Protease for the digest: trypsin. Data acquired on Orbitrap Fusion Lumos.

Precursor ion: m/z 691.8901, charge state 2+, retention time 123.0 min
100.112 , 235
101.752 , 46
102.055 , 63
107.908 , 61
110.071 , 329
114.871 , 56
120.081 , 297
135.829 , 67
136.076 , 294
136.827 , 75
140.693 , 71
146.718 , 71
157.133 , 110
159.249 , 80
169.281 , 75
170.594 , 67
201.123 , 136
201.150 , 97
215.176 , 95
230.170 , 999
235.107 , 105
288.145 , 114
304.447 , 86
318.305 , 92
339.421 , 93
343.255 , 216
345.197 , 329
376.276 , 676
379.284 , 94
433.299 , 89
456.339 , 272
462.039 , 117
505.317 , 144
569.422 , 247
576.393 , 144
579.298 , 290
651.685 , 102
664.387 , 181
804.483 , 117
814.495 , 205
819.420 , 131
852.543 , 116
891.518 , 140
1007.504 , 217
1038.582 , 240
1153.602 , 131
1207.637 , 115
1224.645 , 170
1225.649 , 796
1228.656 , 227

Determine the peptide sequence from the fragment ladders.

Taking the precursor at m/z 691.8901 with its charge of 2+, we get a neutral mass of 1381.766 Da.

y series read C-terminus first; origin at water plus a proton (19.018):
y1 376.276: +357.258 = K(+229.16)
y2 505.317: +129.041 = E
y4 804.483: +299.166 = a mass that would fit L/I + W
y5 891.518: +87.035 = S
y6 1038.582: +147.064 = F
From the end of the y ladder to the whole peptide (MH+): 344.19 = D with the terminal +229.16

b-ion series, N-terminus onward, starting at 1.007 (a proton):
b1 345.197: +344.190 = D with the terminal +229.16
b3 579.298: +234.101 = a mass that would fit A + Y, or F + S, or H + P
b? 1007.504: +428.206 = a stretch of undetermined residues
MH+ - H2O - last b ion: 357.26 = K(+229.16)

So far the sequence reads [+229.1629]-DFS[gap 299.166]EK[+229.1629], with masses in place of the unread parts.

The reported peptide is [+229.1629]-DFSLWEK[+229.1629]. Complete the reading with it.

299.166: LW, 299.163 by calculation
Calculated mass 1381.765 Da; observed 1381.766 Da.

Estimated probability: 98%
Peaks accounted for: Imm-E (102.055); Imm-F (120.081); tag ion (230.170); b1+ (345.197); y1+ (376.276); y2+ (505.317); b3+ (579.298); y4+ (804.483); y5+ (891.518); b6+ (1007.504); y6+ (1038.582)